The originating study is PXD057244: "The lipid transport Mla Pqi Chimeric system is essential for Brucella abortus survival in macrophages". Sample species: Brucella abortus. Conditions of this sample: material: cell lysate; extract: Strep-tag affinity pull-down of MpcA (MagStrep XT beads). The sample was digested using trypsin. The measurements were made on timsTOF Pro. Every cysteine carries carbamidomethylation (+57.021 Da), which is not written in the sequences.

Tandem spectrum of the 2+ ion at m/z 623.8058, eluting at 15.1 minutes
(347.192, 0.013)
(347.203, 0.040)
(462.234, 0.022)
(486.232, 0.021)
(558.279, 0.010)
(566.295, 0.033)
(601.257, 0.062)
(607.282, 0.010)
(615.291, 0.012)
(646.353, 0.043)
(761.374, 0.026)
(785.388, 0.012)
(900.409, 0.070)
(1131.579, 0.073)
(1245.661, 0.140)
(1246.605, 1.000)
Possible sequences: {"DRVDDALN[Deamidated]ATR": 0.99}
Modifications: deamidation on N8 | Calculated monoisotopic mass: 1245.5949 Da | Precursor mass error: +1.7 ppm | Matched intensity: 90% | Bonds covered: 5 of 10 | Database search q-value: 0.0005
Annotated peaks: y3+ = 347.203, y4+ = 462.234, y6+ = 646.353, y7+ = 761.374, y10+ = 1131.579, y10++ = 566.295, b4+ = 486.232, b5+ = 601.257, b7+ = 785.388, b8+ = 900.409, y5-NH3+ = 558.279, parent-NH3++ = 615.291, parent+ = 1246.605